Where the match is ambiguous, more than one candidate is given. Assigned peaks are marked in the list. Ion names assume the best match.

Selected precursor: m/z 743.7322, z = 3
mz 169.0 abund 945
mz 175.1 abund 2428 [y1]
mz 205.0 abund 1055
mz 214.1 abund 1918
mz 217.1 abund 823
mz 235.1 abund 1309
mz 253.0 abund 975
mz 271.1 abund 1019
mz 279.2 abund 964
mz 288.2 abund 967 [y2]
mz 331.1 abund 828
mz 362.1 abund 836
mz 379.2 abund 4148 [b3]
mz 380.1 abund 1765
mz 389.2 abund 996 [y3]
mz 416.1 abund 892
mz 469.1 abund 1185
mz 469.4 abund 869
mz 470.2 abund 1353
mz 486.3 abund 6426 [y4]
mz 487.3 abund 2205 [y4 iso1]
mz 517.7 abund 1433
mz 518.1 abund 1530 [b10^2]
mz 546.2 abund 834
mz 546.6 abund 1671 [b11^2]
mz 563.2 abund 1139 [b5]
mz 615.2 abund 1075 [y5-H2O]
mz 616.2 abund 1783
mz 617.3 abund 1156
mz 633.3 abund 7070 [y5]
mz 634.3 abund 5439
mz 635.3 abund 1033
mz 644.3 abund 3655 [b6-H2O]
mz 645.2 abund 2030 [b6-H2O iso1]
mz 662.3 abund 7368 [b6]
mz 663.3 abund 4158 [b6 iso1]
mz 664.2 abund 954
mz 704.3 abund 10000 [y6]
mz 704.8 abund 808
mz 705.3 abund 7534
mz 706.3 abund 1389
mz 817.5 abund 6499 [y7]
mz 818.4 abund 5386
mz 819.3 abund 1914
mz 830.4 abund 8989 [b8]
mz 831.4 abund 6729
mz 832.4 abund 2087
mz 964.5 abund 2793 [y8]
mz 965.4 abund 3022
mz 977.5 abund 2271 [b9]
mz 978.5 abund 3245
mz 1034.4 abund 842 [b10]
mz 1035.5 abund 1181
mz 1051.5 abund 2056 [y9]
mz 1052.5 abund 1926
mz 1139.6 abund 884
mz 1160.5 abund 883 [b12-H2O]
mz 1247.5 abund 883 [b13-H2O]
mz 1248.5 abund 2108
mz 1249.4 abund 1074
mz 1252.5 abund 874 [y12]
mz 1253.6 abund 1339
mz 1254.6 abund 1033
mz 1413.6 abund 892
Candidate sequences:
- ALH[Carbamidomethyl]PSVPAFGGSSFLAFPTLR (confidence 35%)
- [Carbamidomethyl]-ALHPSVPAFGGSSFLAFPTLR (confidence 35%)
- none of these (confidence 30%)
Too few site-determining ions to place the modification firmly.
Observed mass: 2228.175 Da

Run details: Enzymatic digestion was performed using trypsin. Ions fragmented via HCD. The fragment scans are low resolution (about ±0.5 m/z).